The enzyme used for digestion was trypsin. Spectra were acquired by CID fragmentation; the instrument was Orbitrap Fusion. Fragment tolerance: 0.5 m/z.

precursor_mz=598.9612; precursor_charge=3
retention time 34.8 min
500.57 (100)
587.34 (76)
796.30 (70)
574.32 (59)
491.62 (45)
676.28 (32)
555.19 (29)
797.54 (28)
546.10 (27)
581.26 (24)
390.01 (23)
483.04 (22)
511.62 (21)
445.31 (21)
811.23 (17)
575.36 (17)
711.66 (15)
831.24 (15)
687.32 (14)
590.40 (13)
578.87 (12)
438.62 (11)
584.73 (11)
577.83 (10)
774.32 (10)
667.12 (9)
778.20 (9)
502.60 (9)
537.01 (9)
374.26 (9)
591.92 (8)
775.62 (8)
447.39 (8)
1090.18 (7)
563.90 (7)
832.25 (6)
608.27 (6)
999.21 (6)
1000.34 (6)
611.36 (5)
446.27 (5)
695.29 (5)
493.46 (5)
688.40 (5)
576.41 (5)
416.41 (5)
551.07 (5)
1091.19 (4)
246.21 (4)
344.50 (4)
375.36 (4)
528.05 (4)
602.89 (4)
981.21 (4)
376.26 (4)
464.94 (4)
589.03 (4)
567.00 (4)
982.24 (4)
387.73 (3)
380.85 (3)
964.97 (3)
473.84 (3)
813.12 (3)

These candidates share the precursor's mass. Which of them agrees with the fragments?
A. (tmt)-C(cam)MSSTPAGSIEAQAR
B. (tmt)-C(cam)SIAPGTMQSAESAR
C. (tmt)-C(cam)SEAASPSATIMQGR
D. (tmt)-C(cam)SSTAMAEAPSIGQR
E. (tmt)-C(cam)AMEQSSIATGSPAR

Final answer: A, (tmt)-C(cam)MSSTPAGSIEAQAR. Tally of matched b and y ions: 17 for A, 5 for B, 4 for C, 3 for D and 4 for E.

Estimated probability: 0.99
Peak identities:
  246.21 y2
  374.26 y3
  387.73 y7(2+)
  390.01 b1
  416.41 y8(2+)
  445.31 y4
  446.27 y4 isotope
  447.39 b6(2+)
  473.84 b7-H2O(2+)
  483.04 b7(2+)
  500.57 y10(2+)
  511.62 b8(2+)
  555.19 b9(2+)
  574.32 y5
  575.36 y5 isotope
  608.27 b3
  611.36 b10(2+)
  676.28 b11(2+)
  687.32 y6
  688.40 y6 isotope
  695.29 b4
  711.66 b12(2+)
  774.32 y7
  775.62 b13(2+)
  778.20 b5-H2O
  796.30 b5
  811.23 b14(2+)
  831.24 y8
  832.25 y8 isotope